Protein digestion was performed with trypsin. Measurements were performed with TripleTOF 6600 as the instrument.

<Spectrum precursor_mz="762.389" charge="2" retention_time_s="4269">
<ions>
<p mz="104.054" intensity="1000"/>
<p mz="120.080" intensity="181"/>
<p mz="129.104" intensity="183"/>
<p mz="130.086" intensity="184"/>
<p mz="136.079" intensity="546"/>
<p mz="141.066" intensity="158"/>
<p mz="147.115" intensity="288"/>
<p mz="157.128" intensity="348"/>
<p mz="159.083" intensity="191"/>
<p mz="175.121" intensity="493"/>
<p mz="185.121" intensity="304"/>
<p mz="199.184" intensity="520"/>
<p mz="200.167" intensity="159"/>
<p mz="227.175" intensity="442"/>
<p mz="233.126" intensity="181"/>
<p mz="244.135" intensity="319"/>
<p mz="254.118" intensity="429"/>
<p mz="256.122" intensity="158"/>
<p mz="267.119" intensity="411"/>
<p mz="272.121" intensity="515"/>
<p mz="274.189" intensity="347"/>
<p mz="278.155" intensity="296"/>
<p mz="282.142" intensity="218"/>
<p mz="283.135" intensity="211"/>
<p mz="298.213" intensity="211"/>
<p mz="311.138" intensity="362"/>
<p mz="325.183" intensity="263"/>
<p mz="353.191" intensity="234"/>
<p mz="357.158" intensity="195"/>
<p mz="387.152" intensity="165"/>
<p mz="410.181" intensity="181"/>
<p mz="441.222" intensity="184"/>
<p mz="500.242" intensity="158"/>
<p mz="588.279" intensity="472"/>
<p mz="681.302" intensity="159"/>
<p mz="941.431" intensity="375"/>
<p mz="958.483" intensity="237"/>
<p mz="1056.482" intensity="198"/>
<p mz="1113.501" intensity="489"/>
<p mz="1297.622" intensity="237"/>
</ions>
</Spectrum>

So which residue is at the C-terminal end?
That is arginine (R).

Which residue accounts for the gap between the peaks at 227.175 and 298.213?
With a residue mass of 71.037, alanine (A) matches the gap of 71.038.

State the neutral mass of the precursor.
1522.763 Da, which is the difference m/z − 1.00728 multiplied by 2.

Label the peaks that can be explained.
175.121 (y1), 941.431 (y7), 1056.482 (y8), 1113.501 (y9), 1297.622 (y11), 227.175 (b2), 298.213 (b3), 199.184 (a2), 120.080 (imm. F), 136.079 (imm. Y)

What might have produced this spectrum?
LLAIGDEETFPYR, near certain, 99%

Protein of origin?
Uncharacterized protein (Cgl0762, Q8NSB4), residues 62 to 74.